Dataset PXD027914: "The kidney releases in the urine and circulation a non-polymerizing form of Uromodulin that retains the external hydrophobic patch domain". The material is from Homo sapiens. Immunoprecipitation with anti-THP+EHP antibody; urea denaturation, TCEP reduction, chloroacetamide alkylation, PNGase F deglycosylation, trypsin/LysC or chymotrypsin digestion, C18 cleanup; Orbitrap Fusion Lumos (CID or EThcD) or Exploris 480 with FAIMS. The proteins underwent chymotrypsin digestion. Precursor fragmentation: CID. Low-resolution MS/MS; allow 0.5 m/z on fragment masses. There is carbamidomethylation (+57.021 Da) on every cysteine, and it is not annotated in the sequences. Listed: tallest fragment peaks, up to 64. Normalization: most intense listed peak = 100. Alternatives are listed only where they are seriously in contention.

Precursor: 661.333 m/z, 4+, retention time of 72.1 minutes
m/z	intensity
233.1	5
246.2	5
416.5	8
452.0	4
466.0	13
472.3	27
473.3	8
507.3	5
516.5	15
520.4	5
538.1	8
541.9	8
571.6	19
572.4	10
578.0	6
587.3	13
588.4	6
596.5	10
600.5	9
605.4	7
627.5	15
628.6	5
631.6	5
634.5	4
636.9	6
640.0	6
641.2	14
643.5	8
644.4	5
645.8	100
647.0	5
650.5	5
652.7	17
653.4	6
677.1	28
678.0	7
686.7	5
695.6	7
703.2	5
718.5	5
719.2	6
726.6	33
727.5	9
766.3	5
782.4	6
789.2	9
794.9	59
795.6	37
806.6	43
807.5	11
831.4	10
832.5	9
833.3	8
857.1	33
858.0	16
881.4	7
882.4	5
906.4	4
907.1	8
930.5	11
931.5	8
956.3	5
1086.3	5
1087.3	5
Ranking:
1. M(ox)ISRTPEVTCVVVDVSHEDPEVK, 90%
PTMs: oxidation on M1 | Explained intensity: 63% | Residues the ladder does not order: M1-I2, S3-T5, P6-E7, V13-D14, V15-E18, P20-E21, V22-K23
Marked peaks:
233.1	5	a2
246.2	5	y2
416.5	8	b7++
452.0	4	unassigned
466.0	13	b8++
472.3	27	y4
473.3	8	y4 isotope
507.3	5	unassigned
516.5	15	b9++
520.4	5	y9++
538.1	8	y14+++
541.9	8	unassigned
571.6	19	y15+++
572.4	10	unassigned
578.0	6	unassigned
587.3	13	y5
588.4	6	y5 isotope
596.5	10	b10++
600.5	9	unassigned
605.4	7	b5
627.5	15	y11++
628.6	5	unassigned
631.6	5	unassigned
634.5	4	unassigned
636.9	6	unassigned
640.0	6	unassigned
641.2	14	unassigned
643.5	8	unassigned
644.4	5	unassigned
645.8	100	b11++
647.0	5	unassigned
650.5	5	unassigned
652.7	17	unassigned
653.4	6	unassigned
677.1	28	y12++
678.0	7	unassigned
686.7	5	unassigned
695.6	7	b12++
703.2	5	unassigned
718.5	5	unassigned
719.2	6	unassigned
726.6	33	y13++
727.5	9	unassigned
766.3	5	unassigned
782.4	6	unassigned
789.2	9	unassigned
794.9	59	y21+++
795.6	37	unassigned
806.6	43	y14++
807.5	11	unassigned
831.4	10	b7
832.5	9	unassigned
833.3	8	unassigned
857.1	33	y15++
858.0	16	unassigned
881.4	7	unassigned
882.4	5	unassigned
906.4	4	y16++
907.1	8	unassigned
930.5	11	b8
931.5	8	b8 isotope
956.3	5	unassigned
1086.3	5	b19++
1087.3	5	unassigned